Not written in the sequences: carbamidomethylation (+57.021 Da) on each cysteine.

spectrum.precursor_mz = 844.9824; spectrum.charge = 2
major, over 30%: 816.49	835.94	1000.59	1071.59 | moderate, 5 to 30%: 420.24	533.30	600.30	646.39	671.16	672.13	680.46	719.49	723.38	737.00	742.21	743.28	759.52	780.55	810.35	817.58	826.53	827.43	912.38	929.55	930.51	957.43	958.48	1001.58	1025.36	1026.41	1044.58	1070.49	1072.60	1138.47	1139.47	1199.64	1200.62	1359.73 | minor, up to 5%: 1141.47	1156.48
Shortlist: {"ESLCQAALGLILK[Label:13C(6)15N(2)]EK[Label:13C(6)15N(2)]": "99%"}
Calculated mass: 1687.9513 Da
Error: -0.6 ppm
Bond coverage: 12 of 14
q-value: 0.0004
Taxon: Homo sapiens
Residues whose order the peaks leave open: K13-K15
Explained peaks:
  420.24 y3
  533.30 y4
  646.39 y5
  671.16 b6-H2O
  680.46 y12²⁺
  737.00 y13²⁺
  742.21 b7-H2O
  759.52 y6
  780.55 y14²⁺
  816.49 y7
  817.58 y7 13C
  835.94 precursor-H2O²⁺
  912.38 b9-H2O
  929.55 y8
  930.51 y8 13C
  1000.59 y9
  1001.58 y9 13C
  1025.36 b10-H2O
  1071.59 y10
  1072.60 y10 13C
  1138.47 b11-H2O
  1156.48 b11
  1199.64 y11
  1200.62 y11 13C
  1359.73 y12

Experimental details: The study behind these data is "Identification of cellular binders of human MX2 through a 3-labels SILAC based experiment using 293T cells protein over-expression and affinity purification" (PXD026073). Origin (species): Homo sapiens. The study searches for cellular proteins that bind the interferon-induced antiviral protein MX2 in human 293T cells. Tagged MX2, MX1, the MX2 R11-13A mutant, GFP or GFP fused to the MX2 amino-terminal domain, or empty vector were over-expressed in cells labelled by 3-plex SILAC, affinity purified, pooled and compared by binding protein ratios. Experimental condition: strain: 293T; material: cell lysate; extract: streptavidin affinity purification. enzyme=trypsin. The data come from LTQ Orbitrap Velos. Low-resolution MS/MS; allow 0.5 m/z on fragment masses.